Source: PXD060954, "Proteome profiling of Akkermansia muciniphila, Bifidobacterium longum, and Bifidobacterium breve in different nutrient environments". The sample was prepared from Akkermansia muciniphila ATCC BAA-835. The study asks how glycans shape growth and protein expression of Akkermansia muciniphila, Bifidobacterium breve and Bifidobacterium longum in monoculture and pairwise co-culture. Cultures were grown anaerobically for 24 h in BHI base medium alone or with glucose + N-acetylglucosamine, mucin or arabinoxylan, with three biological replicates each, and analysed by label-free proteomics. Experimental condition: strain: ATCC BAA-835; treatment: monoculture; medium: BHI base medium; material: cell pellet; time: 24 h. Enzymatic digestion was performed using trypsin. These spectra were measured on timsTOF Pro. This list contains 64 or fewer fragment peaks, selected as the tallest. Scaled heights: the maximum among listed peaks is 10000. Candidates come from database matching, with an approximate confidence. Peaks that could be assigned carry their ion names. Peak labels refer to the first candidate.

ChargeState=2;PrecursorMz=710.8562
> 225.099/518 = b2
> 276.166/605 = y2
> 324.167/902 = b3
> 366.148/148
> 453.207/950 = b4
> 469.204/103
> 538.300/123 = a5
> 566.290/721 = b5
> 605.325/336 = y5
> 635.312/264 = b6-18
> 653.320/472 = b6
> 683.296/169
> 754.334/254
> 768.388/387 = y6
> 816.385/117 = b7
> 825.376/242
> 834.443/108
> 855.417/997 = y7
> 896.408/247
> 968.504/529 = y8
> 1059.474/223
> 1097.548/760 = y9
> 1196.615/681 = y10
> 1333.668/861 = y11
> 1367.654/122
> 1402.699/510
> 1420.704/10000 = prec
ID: SHVELSYTIDTR
Est. probability: 99%
Modifications: none
Molecular formula: C61H97N17O22
Theoretical neutral mass: 1419.6994 Da
Matched intensity: 90%
Protein match: Outer membrane protein assembly factor BamA (Amuc_1053, B2UQZ4)
Protein's organism: Akkermansia muciniphila
Neutral mass: 1419.698 Da
Stretches of unproven order: T8-D10, T11-R12